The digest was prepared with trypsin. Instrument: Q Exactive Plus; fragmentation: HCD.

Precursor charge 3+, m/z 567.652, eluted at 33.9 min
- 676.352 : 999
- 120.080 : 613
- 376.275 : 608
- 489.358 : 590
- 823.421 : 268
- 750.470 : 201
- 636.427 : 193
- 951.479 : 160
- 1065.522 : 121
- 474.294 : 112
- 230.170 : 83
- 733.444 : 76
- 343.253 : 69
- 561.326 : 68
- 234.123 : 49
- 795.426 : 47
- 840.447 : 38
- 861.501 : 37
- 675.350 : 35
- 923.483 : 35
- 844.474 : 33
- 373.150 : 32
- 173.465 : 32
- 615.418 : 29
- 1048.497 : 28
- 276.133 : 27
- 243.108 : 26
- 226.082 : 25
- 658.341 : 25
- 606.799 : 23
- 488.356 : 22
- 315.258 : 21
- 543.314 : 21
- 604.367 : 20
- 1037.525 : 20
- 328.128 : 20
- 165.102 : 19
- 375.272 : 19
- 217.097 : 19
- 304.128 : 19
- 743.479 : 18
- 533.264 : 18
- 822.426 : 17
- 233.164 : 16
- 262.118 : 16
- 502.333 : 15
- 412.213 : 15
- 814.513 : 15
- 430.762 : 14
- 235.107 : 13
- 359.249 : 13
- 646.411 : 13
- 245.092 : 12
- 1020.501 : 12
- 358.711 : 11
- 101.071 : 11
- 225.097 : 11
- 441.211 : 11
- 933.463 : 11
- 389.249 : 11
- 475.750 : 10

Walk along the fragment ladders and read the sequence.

The neutral mass is 1699.934 Da for the 3+ precursor at m/z 567.652.

Start at 19.018 (water plus a proton) and follow the y series from the C-terminus:
y1 376.275: +357.257 = K(+229.16)
y2 489.358: +113.083 = L/I
y3 636.427: +147.069 = F
y4 750.470: +114.043 = N
The last y ion falls 950.47 short of MH+, which corresponds to a gap that this step does not resolve

b ions, from the N-terminus, starting at a proton (1.007):
b1 343.253: +342.246 = L/I with the terminal +229.16
b2 474.294: +131.041 = M
b3 561.326: +87.032 = S
b4 676.352: +115.026 = D
b5 823.421: +147.069 = F
b6 951.479: +128.058 = Q
b7 1065.522: +114.043 = N
Subtract the last b ion from the whole peptide (MH+, less water): 617.41 = a gap that this step does not resolve

The peptide matched here is (+229.16)-LMSDFQNFLK(+229.16); its mass is calculated as 1699.937 Da. Note that the steps do not separate L from I.

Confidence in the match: confident, 99%
Labelled peaks:
101.071	imm Q
120.080	imm F
230.170	tag ion
234.123	NF-CO internal
243.108	QN internal
262.118	NF internal
276.133	FQ internal
315.258	a1+
343.253	b1+
359.249	y1-NH3+
376.275	y1+
474.294	b2+
489.358	y2+
543.314	b3-H2O+
561.326	b3+
636.427	y3+
658.341	b4-H2O+
676.352	b4+
733.444	y4-NH3+
750.470	y4+
795.426	a5+
823.421	b5+
861.501	y5-NH3+
923.483	a6+
933.463	b6-H2O+
951.479	b6+
1037.525	a7+
1048.497	b7-NH3+
1065.522	b7+